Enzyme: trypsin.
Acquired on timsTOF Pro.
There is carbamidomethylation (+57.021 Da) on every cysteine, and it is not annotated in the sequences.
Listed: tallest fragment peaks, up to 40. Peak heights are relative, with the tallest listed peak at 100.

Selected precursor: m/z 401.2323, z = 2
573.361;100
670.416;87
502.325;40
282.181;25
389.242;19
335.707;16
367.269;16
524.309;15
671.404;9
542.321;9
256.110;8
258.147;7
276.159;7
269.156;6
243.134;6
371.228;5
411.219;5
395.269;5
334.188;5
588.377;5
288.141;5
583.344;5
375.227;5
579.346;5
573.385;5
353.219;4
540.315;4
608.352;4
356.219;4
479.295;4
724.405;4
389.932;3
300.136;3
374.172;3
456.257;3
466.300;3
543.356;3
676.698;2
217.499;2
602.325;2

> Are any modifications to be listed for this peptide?
None to report.

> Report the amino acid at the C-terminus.
K, that is, lysine.

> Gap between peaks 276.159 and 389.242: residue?
The residue mass of leucine or isoleucine (L/I) is 113.084, which matches the gap of 113.083.

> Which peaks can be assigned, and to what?
276.16 is y2 +EK, 389.24 is y3 +L, 502.33 is y4 +L, 573.36 is y5 +A, 670.42 is y6 +P, 335.71 is y6++, 300.14 is b3 +MPA, 258.15 is y2-H2O, 371.23 is y3-H2O, 243.13 is int LE, 282.18 is int PAL, 356.22 is int LLE, 395.27 is int PALL, 524.31 is int PALLE

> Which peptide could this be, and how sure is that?
MPALLEK (prob. 0.99)

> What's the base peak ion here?
m/z 573.361 is y5: the last 5 residues (ALLEK), charge 1+.